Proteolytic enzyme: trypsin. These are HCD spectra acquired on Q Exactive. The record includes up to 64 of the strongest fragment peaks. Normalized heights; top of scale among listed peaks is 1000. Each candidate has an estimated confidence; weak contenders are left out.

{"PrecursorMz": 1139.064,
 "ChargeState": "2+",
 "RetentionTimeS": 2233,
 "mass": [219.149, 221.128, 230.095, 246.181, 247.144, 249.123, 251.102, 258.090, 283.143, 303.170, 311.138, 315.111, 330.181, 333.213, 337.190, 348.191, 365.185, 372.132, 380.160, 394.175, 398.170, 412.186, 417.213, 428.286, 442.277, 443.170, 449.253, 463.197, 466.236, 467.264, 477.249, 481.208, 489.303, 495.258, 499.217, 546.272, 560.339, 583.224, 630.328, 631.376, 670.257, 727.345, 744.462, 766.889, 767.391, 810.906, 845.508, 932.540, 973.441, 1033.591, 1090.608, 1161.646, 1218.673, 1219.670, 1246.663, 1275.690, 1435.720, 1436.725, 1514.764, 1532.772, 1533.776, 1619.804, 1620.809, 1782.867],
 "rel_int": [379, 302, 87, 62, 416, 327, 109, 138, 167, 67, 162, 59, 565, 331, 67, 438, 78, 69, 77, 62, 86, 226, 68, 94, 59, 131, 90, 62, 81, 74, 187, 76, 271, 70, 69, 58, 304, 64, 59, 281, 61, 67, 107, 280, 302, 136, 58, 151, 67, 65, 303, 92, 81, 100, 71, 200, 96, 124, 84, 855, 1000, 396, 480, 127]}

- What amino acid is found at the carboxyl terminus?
  Lysine, i.e. K.

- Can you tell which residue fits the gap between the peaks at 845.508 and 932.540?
  They sit 87.032 apart, and that matches serine (S) (residue mass 87.032).

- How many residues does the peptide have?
  23 residues in total.

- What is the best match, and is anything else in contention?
  1) FVTFYSPC(+57.02)GGAGTSTLAAGVSVK (99%)

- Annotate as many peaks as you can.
  * 219.149 = a2
* 221.128 = int(TF-CO)
* 230.095 = int(PC(+57.02)-CO)
* 246.181 = y2
* 247.144 = b2
* 249.123 = int(TF)
* 251.102 = int(YS)
* 258.090 = int(PC(+57.02))
* 283.143 = int(FY-CO)
* 311.138 = int(FY)
* 315.111 = int(PC(+57.02)G)
* 330.181 = b3-H2O
* 333.213 = y3
* 348.191 = b3
* 372.132 = int(PC(+57.02)GG)
* 380.160 = int(FYS-H2O)
* 394.175 = int(TFY-H2O)
* 398.170 = int(FYS)
* 412.186 = int(TFY)
* 443.170 = int(PC(+57.02)GGA)
* 467.264 = a4
* 477.249 = b4-H2O
* 489.303 = y5
* 495.258 = b4
* 499.217 = int(TFYS)
* 560.339 = y6
* 631.376 = y7
* 727.345 = b6-H2O
* 744.462 = y8
* 766.889 = y17++
* 767.391 = y17++ iso1
* 845.508 = y9
* 932.540 = y10
* 1033.591 = y11
* 1090.608 = y12
* 1161.646 = y13
* 1218.673 = y14
* 1219.670 = y14 iso1
* 1275.690 = y15
* 1435.720 = y16
* 1436.725 = y16 iso1
* 1514.764 = y17-H2O
* 1532.772 = y17
* 1533.776 = y17 iso1
* 1619.804 = y18
* 1620.809 = y18 iso1
* 1782.867 = y19

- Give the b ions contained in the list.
  b2, b3 and b4.

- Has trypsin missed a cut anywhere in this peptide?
  Zero missed sites.